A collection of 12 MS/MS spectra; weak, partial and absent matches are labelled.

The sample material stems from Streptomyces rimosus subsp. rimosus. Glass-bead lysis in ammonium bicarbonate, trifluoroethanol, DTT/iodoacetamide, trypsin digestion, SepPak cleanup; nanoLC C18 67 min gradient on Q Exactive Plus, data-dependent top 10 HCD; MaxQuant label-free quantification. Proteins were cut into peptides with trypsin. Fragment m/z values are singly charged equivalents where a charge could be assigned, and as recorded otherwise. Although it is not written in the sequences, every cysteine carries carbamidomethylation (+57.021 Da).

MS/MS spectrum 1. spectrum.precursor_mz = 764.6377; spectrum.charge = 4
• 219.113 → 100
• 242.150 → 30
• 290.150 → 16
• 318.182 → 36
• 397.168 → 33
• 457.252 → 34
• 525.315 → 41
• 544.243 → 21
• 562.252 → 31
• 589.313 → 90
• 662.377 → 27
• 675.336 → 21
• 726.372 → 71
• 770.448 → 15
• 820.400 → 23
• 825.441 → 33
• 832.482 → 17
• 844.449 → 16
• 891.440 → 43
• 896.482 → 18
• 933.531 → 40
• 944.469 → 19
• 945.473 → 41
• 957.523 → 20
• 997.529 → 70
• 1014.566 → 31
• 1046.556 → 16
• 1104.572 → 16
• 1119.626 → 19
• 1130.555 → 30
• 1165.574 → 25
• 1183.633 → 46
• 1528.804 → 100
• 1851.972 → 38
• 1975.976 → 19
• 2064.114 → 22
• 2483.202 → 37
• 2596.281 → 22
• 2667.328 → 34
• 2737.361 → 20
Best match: FAVAALAEGLHAEESGYGVSVTAVHPGLM[+15.9949]R (good)
Chemical formula: C135H211N37O42S
Calculated monoisotopic mass: 3054.5233 Da
Explained intensity: 53%
Source protein: Fatty acyl-CoA reductase (acr2, A0ABY3YXS5)
Precursor neutral mass: 3054.522 Da
Order not fixed by the main ion series: F1-A2, A7-V19, S20-V21, P26-R30
Fragment matches:
219.113	b2
589.313	y5
726.372	y6
997.529	y9
1183.633	y11
525.315	y5-CH4SO
933.531	y9-CH4SO
2483.202	y24
318.182	b3
2667.328	y26
825.441	y7
242.150	AVA internal
662.377	y6-CH4SO
2596.281	y25
1119.626	y11-CH4SO
896.482	y8
832.482	y8-CH4SO

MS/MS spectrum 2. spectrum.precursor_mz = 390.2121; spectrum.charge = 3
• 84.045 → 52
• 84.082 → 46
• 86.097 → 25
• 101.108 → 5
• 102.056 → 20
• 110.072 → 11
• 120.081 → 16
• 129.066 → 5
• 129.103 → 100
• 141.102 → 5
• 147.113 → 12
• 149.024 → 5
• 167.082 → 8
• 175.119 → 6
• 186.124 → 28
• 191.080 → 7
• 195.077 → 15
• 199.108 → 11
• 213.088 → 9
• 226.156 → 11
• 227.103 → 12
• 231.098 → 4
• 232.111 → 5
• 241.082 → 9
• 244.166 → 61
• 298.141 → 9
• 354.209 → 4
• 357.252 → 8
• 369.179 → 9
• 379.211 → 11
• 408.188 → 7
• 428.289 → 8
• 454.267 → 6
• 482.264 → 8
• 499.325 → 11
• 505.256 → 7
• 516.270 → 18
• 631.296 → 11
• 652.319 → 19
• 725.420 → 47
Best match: EEGKPEAALPK (firm)
Chemical formula: C51H85N13O18
Calculated monoisotopic mass: 1167.6136 Da
Explained intensity: 67%
Source protein: Elongation factor Ts (tsf, A0ABY3YYW5)
Precursor neutral mass: 1167.614 Da
Order not fixed by the main ion series: E1-K4, P5-E6
Fragment matches:
129.103	y1-H2O
244.166	y2
84.045	imm E-H2O
725.420	y7
84.082	imm K-NH3
86.097	imm L/I
102.056	a1
147.113	y1
226.156	y2-H2O
499.325	y5
298.141	PEA internal
241.082	b2-H2O
369.179	PEAA internal
482.264	PEAAL internal
357.252	y3
428.289	y4
101.108	imm K
354.209	y7-H2O++
231.098	a2

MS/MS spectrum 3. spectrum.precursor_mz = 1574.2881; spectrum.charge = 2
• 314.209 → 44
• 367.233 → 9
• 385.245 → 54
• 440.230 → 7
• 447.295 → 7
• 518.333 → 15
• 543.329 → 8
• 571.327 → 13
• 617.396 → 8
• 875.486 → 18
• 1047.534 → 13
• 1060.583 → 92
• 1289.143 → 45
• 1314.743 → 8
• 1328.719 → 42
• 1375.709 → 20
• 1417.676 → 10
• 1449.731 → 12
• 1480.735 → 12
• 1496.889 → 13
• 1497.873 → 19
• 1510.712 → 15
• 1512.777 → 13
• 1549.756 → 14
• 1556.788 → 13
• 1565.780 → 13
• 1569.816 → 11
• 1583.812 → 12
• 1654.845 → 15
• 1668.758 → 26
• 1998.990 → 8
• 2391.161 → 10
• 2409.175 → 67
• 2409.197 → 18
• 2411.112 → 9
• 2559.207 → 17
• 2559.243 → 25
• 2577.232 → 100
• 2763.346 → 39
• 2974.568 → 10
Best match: SIIAWPAPNAQNTEAAHGSALGDEEVAATKK (good)
Chemical formula: C136H215N39O47
Calculated monoisotopic mass: 3146.5633 Da
Explained intensity: 50%
Source protein: Transketolase (tkt, A0ABY3Z9W4)
Precursor neutral mass: 3146.562 Da
Order not fixed by the main ion series: S1-I3, P6-A7, P8-Q11, N12-E14, G18-L21, G22-D23, A28-K31
Fragment matches:
2409.175	y24
385.245	b4
1289.143	y26++
314.209	b3
2763.346	y27
2559.243	y26-H2O
1375.709	y14
875.486	y8
518.333	y5
1654.845	y17
1565.780	prec-NH3++
571.327	b5
1512.777	y15
1047.534	y10
1583.812	y16
2391.161	y24-H2O
367.233	b4-H2O
543.329	a5
617.396	y6
1998.990	y20
447.295	y4

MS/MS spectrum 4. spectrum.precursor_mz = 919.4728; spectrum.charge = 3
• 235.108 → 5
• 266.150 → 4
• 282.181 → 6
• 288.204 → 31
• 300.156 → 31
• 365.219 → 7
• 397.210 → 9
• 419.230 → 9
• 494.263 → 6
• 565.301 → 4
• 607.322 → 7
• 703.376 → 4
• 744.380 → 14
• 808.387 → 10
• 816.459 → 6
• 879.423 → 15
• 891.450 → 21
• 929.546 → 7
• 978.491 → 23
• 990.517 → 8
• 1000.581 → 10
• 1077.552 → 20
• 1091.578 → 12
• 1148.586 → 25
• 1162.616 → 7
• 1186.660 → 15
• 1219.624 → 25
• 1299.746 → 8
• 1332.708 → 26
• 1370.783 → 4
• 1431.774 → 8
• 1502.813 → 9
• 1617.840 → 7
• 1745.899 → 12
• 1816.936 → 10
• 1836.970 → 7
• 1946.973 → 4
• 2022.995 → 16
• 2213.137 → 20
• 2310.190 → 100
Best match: LADFPPAVEAGADAVLAASVFHFGDLR (firm)
Chemical formula: C127H190N32O37
Calculated monoisotopic mass: 2755.3970 Da
Explained intensity: 71%
Source protein: Imidazole glycerol phosphate synthase subunit HisF (hisF, A0ABY3ZAU6)
Precursor neutral mass: 2755.397 Da
Order not fixed by the main ion series: L1-D3, P6-E9, G11-A12, F23-D25, L26-R27
Fragment matches:
2310.190	y23
288.204	y2
300.156	b3
1332.708	y12
1219.624	y11
1148.586	y10
891.450	y7
1077.552	y9
2213.137	y22
744.380	y6
1745.899	y17
1816.936	y18
1502.813	y14
397.210	PAVE internal
1431.774	y13
990.517	y8
607.322	y5
1617.840	y15
365.219	PPAV internal
494.263	PPAVE internal
565.301	PPAVEA internal
266.150	PPA internal

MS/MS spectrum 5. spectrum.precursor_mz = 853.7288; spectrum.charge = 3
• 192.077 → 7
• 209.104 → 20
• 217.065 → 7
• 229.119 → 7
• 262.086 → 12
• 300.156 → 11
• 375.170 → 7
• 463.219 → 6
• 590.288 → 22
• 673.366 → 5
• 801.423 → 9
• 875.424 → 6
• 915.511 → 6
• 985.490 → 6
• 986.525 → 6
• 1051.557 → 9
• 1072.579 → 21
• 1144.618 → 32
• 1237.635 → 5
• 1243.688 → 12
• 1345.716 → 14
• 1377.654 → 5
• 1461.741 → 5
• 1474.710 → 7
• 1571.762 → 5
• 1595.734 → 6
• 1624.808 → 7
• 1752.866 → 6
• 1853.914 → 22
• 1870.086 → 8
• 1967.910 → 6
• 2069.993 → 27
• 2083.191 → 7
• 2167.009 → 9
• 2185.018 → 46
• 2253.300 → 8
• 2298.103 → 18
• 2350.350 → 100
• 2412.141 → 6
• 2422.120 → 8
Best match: M[+15.9949]NLDTDTQYAFTRPIADHMFR (good)
Chemical formula: C111H167N31O35S2
Calculated monoisotopic mass: 2558.1682 Da
Explained intensity: 37%
Source protein: Fructose-bisphosphate aldolase (fba2, A0ABY3Z4Z8)
Precursor neutral mass: 2558.165 Da
Order not fixed by the main ion series: T5-D6, A10-D17, H18-R21
Fragment matches:
2185.018	y18
2069.993	y17
590.288	y4
1853.914	y15
2298.103	y19
262.086	b2
300.156	IAD internal
2167.009	y18-H2O
1624.808	y13
375.170	b3
1752.866	y14
2412.141	y20
1461.741	y12

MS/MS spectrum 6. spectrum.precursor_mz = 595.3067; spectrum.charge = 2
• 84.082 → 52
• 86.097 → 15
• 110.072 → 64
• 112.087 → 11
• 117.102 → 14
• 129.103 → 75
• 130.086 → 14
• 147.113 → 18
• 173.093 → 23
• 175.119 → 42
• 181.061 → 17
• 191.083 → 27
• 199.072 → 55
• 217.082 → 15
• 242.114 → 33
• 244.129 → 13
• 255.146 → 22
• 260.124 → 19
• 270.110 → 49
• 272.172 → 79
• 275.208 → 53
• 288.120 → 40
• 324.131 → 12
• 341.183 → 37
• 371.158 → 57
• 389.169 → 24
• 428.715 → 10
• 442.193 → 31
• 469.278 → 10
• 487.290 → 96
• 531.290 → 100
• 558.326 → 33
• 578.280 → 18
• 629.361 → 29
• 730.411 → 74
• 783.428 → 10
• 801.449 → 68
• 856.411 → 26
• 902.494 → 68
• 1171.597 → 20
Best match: [+42.0106]-SSATATAAPDKK (firm)
Chemical formula: C49H84N14O20
Calculated monoisotopic mass: 1188.5986 Da
Explained intensity: 65%
Source protein: PTS system glucose-specific EIICB component (ptsG1, A0ABY3ZAT6)
Precursor neutral mass: 1188.599 Da
Order not fixed by the main ion series: S1-S2, P9-D10
Fragment matches:
487.290	y4
129.103	y1-H2O
730.411	y7
801.449	y8
902.494	y9
371.158	b4-H2O
199.072	b2-H2O
275.208	y2
84.082	imm K-NH3
270.110	b3-H2O
288.120	b3
341.183	PDK internal
558.326	y5
442.193	b5-H2O
629.361	y6
389.169	b4
173.093	AT internal
260.124	a3
147.113	y1
217.082	b2
130.086	y1-NH3
244.129	DK internal
469.278	y4-H2O

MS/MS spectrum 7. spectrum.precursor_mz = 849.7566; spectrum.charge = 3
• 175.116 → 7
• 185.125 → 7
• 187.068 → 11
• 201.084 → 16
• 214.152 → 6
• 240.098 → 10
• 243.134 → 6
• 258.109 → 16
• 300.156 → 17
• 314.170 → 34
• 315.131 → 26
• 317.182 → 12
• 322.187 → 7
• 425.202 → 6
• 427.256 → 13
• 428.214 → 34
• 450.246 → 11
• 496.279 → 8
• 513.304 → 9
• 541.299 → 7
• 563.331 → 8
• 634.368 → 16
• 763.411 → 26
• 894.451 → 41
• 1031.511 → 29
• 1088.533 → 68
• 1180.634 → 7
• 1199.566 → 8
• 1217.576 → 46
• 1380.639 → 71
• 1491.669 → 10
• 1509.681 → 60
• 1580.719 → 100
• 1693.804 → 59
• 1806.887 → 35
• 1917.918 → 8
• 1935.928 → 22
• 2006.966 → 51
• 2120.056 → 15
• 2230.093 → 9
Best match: LGEQIAELLAEYEGHMEALQFR (firm)
Chemical formula: C113H175N29O36S
Calculated monoisotopic mass: 2546.2475 Da
Explained intensity: 91%
Source protein: Methionine--tRNA ligase (metG, A0ABY3Z3T8)
Precursor neutral mass: 2546.248 Da
Order not fixed by the main ion series: L1-E3, F21-R22
Fragment matches:
1580.719	y13
1380.639	y11
1088.533	y9
1509.681	y12
1693.804	y14
2006.966	y17
1217.576	y10
894.451	y7
1806.887	y15
428.214	b4
314.170	IAE internal
1031.511	y8
763.411	y6
315.131	GEQ internal
1935.928	y16
300.156	b3
634.368	y5
258.109	EQ internal
2120.056	y18
427.256	IAEL internal
450.246	y3
1491.669	y12-H2O
240.098	EQ-H2O internal
513.304	a5
2230.093	y19-H2O
1199.566	y10-H2O
563.331	y4
1917.918	y16-H2O
541.299	b5
322.187	y2
243.134	EL internal

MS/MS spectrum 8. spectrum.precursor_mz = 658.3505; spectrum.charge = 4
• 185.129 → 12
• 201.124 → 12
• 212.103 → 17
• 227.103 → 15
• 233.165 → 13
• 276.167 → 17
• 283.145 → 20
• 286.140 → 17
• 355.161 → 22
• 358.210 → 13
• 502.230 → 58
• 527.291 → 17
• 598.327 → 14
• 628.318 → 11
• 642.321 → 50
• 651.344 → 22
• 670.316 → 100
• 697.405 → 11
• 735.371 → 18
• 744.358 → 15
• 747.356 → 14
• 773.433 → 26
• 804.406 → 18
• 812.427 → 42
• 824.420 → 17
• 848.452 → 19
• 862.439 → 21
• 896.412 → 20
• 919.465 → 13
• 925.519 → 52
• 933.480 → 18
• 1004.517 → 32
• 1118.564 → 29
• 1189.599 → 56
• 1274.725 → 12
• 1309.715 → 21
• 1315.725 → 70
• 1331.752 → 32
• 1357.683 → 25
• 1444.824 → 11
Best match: RSEEPAPEQLAIGDLVIDVAGHSVK (good)
Chemical formula: C114H188N32O39
Calculated monoisotopic mass: 2629.3711 Da
Explained intensity: 43%
Source protein: DNA-binding response regulator MtrA (mtrA, A0ABY3Z6S1)
Precursor neutral mass: 2629.373 Da
Order not fixed by the main ion series: R1-E4, P5-A6, P7-E8, Q9-I12, G13-D14, L15-V16, G21-K25
Fragment matches:
670.316	b6
502.230	b4
925.519	y9
642.321	a6
812.427	y8
355.161	PEQ internal
1309.715	y13
896.412	b8
527.291	y5
286.140	IGD internal
598.327	y6
747.356	b14++
697.405	y7

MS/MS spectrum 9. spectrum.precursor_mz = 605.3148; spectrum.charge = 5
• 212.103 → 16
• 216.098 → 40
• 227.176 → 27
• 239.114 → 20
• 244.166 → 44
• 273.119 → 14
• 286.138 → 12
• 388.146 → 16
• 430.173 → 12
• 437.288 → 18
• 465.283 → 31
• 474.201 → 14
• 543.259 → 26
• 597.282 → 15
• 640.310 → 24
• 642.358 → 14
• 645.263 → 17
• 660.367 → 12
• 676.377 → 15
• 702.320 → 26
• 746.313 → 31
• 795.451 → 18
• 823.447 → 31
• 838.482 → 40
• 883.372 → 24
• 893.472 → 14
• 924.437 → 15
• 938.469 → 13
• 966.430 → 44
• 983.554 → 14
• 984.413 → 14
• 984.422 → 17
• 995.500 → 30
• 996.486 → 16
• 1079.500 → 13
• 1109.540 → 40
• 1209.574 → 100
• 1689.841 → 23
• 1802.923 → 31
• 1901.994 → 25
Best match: WQDLPPVDAVVISHNHYDHLDLPTLK (tentative)
Precursor neutral mass: 3021.538 Da
Fragment matches:
1802.923	y15
543.259	b4
1901.994	y16
640.310	b5
1689.841	y14
430.173	b3

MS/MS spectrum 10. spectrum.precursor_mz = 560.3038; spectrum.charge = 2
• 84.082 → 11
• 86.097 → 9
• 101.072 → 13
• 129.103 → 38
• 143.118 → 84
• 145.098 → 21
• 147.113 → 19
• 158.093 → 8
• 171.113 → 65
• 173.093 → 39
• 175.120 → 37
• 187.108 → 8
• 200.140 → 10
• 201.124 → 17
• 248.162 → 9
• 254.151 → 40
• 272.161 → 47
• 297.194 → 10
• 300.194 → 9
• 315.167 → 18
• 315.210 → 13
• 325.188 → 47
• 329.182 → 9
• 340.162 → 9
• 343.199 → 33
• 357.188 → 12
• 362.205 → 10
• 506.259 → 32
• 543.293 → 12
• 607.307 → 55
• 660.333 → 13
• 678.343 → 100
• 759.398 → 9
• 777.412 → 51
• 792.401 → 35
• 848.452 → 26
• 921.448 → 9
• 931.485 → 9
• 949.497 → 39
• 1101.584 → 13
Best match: AVTAVATGSNTK (firm)
Chemical formula: C46H82N14O18
Calculated monoisotopic mass: 1118.5932 Da
Explained intensity: 78%
Source protein: ATP synthase gamma chain (atpG, A0ABY3YY62)
Precursor neutral mass: 1118.593 Da
Order not fixed by the main ion series: A1-V2, G8-S9
Fragment matches:
678.343	y7
143.118	a2
171.113	b2
607.307	y6
777.412	y8
272.161	b3
325.188	b4-H2O
254.151	b3-H2O
173.093	TA internal
949.497	y10
129.103	y1-H2O
343.199	b4
506.259	y5
848.452	y9
145.098	TA-CO internal
147.113	y1
201.124	VT internal
660.333	y7-H2O
84.082	imm K-NH3
362.205	y3
329.182	VATG internal
931.485	y10-H2O
759.398	y8-H2O
248.162	y2

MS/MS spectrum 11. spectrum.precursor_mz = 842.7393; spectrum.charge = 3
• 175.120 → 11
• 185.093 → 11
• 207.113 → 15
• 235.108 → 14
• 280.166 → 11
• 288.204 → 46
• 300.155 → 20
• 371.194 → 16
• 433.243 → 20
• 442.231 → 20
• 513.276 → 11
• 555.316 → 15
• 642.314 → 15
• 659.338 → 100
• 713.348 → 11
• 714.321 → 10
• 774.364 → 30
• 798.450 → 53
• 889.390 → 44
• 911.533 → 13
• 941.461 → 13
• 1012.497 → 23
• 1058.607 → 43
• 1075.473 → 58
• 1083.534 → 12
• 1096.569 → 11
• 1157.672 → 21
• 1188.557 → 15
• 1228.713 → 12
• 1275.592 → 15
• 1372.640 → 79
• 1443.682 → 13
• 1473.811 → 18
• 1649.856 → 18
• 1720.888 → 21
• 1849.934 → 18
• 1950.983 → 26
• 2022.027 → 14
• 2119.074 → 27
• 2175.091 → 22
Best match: ADIAALEEQAAAPSLWDDPESAQK (firm)
Chemical formula: C109H168N28O41
Calculated monoisotopic mass: 2525.1922 Da
Explained intensity: 54%
Source protein: Peptide chain release factor 2 (prfB, A0ABY3Z5C9)
Precursor neutral mass: 2525.196 Da
Order not fixed by the main ion series: A1-I3, E7-Q9, P19-E20, S21-K24
Fragment matches:
659.338	y6
1372.640	y12
1075.473	y9
889.390	y8
774.364	y7
1012.497	b10
442.231	b5
433.243	y4
300.155	b3
371.194	b4
1275.592	y11
1188.557	y10
642.314	y6-NH3
555.316	b6
1443.682	y13
941.461	b9
1083.534	b11
185.093	PS internal

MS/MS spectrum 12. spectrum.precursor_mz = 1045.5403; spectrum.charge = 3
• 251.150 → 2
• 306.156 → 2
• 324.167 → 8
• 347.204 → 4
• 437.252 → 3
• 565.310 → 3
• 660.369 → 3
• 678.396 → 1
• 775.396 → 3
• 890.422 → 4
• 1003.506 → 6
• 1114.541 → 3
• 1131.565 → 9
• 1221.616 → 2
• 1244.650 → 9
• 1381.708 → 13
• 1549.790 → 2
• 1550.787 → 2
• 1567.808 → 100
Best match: FLEPLLPDADDDLLAAAGALKFEAGYTAAR (tentative)
Precursor neutral mass: 3133.599 Da
Fragment matches:
1567.808	b14
1003.506	y20-H2O++
775.396	y16-H2O++
1550.787	y16-NH3
1549.790	b14-H2O